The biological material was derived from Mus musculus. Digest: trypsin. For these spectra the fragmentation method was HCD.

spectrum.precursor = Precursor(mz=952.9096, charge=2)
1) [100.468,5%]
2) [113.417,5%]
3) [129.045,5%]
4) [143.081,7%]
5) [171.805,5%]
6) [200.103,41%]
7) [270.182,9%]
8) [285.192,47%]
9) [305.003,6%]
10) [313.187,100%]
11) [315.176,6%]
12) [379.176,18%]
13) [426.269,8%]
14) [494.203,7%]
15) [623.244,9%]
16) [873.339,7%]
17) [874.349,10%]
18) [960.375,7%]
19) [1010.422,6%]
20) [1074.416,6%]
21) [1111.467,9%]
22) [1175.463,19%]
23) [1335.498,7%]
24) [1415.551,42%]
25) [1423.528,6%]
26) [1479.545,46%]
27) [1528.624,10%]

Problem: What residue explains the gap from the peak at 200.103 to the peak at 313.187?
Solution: With a residue mass of 113.084, leucine or isoleucine (L/I) matches the gap of 113.084.

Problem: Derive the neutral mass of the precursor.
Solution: Neutral mass: 1903.805 Da; formula: (m/z − 1.00728) × 2.

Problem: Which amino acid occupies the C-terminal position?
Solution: Arginine (R).

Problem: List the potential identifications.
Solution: (+43.01)-VGLIGSC(+57.02)TNSSYEDM(+15.99)GR, very likely, 85% / none of these, long shot, 15%

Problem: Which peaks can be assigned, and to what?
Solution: b1 = 143.081; b2 = 200.103; a3 = 285.192; b3 = 313.187; y3-64 = 315.176; y3 = 379.176; b4 = 426.269; y4 = 494.203; y5 = 623.244; y7 = 873.339; y8 = 960.375; y9-64 = 1010.422; y9 = 1074.416; y10-64 = 1111.467; y10 = 1175.463; y11 = 1335.498; y13-64 = 1415.551; y13 = 1479.545; y14-64 = 1528.624

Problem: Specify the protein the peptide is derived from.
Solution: Aconitate hydratase, mitochondrial (Aco2, Q99KI0), residues 379 to 395.

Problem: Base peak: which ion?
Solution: The peak at m/z 313.187 is assigned to b3, which represents the first 3 residues (VGL), charge 1+.

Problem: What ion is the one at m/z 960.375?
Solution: The ion at m/z 960.375 is y8, corresponding to the last 8 residues (SSYEDMGR), charge 1+.

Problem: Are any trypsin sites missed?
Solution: No missed sites.